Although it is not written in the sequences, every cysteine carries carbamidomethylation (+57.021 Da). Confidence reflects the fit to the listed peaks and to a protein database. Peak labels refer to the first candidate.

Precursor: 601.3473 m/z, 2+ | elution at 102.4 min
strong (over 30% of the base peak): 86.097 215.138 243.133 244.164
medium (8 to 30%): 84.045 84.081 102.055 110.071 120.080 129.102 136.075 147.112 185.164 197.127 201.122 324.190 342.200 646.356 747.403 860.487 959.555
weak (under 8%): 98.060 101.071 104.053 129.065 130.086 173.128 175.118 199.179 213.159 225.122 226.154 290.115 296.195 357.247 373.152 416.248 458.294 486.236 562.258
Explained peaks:
* 84.045 = immonium E-H2O
* 84.081 = immonium K-NH3
* 86.097 = immonium L/I
* 102.055 = a1
* 104.053 = immonium M
* 129.102 = y1-H2O
* 130.086 = y1-NH3
* 147.112 = y1
* 185.164 = internal IV-CO
* 213.159 = internal IV
* 215.138 = a2
* 225.122 = b2-H2O
* 226.154 = y2-H2O
* 243.133 = b2
* 244.164 = y2
* 290.115 = internal TGM
* 324.190 = b3-H2O
* 342.200 = b3
* 357.247 = y3
* 458.294 = y4
* 646.356 = y6
* 747.403 = y7
* 860.487 = y8
* 959.555 = y9
Top hit: EIVLTGMTLPK, probability 99%
Elemental formula: C54H96N12O16S; Explained intensity: 80%; Source protein: Cytoplasmic dynein 1 heavy chain 1 (DYNC1H1, A0A671V6I0); Residues: 3909-3919; Neutral mass: 1200.680 Da; Residues the ladder does not order: E1-I2, G6-M7

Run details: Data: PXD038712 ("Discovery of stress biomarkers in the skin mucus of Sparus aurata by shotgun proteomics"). The biological material was derived from Sparus aurata. Sample conditions: material: skin mucus; treatment: hypoxia. Digest: trypsin. The mass spectrometer was Q Exactive.